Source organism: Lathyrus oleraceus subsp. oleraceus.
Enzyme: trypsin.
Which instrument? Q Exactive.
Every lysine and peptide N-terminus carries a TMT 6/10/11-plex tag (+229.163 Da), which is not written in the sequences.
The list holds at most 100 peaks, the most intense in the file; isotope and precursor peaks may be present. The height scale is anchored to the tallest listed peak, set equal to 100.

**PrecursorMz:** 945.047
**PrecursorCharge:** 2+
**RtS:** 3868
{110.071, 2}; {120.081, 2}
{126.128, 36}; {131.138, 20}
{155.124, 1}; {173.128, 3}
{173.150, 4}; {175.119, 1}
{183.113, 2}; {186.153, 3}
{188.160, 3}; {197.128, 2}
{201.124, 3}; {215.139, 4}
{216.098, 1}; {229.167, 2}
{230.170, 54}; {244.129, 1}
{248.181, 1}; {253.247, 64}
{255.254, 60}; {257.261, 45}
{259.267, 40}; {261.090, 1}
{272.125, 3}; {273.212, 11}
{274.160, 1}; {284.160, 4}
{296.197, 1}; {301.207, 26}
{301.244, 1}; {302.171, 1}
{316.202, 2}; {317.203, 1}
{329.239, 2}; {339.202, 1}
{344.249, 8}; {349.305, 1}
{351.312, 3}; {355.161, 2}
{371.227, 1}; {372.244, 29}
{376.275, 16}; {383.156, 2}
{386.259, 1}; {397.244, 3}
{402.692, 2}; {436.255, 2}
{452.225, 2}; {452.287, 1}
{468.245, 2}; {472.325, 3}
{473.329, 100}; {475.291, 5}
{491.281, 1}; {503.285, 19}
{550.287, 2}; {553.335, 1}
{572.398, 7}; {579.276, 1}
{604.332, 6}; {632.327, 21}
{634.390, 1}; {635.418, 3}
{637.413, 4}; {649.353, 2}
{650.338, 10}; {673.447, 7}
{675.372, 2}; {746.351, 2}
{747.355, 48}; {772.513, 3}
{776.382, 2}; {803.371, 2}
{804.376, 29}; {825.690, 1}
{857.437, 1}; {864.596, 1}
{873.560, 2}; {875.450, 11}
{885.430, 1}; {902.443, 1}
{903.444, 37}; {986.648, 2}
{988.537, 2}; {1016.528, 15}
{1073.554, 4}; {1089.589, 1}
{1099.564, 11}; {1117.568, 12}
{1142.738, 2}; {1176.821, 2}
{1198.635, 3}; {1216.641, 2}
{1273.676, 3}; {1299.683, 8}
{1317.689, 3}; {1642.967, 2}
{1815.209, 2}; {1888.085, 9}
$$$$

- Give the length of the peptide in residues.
  Peptide length = 14 residues.

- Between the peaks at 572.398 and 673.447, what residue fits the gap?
  Gap: 101.049 | Match: threonine (T) | Residue mass: 101.048

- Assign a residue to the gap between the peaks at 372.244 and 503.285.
  The match is methionine (M): gap 131.041, residue mass 131.040.

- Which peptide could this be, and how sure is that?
  AAMEN[+0.9840]GVLTVTVPK (secure)

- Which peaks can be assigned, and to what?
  {"126.13": "reporter", "131.14": "reporter", "173.13": "internal TV-CO", "183.11": "internal TV-H2O", "197.13": "internal VP", "201.12": "internal TV", "215.14": "internal LT", "230.17": "intact tag", "261.09": "internal ME", "272.13": "internal N[+0.9840]GV", "273.21": "a_1", "284.16": "internal TVT-H2O", "301.21": "b_1", "302.17": "internal TVT", "344.25": "a_2", "371.23": "internal GVLT", "372.24": "b_2", "376.28": "y_1", "397.24": "internal VTVP", "473.33": "y_2", "475.29": "a_3", "503.29": "b_3", "572.40": "y_3", "604.33": "a_4", "632.33": "b_4", "673.45": "y_4", "747.36": "b_5", "772.51": "y_5", "776.38": "a_6", "804.38": "b_6", "873.56": "y_6", "875.45": "a_7", "885.43": "b_7-H2O", "903.44": "b_7", "986.65": "y_7", "988.54": "a_8", "1016.53": "b_8", "1099.56": "b_9-H2O", "1117.57": "b_9", "1142.74": "y_9", "1198.64": "b_10-H2O", "1216.64": "b_10", "1299.68": "b_11-H2O", "1317.69": "b_11"}

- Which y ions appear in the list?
  y1, y2, y3, y4, y5, y6, y7 and y9.

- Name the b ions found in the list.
  b1, b2, b3, b4, b5, b6, b7, b8, b9, b10 and b11.

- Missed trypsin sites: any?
  No missed sites.

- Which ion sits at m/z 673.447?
  The ion y_4 accounts for m/z 673.447: the last 4 residues (TVPK), charge 1+.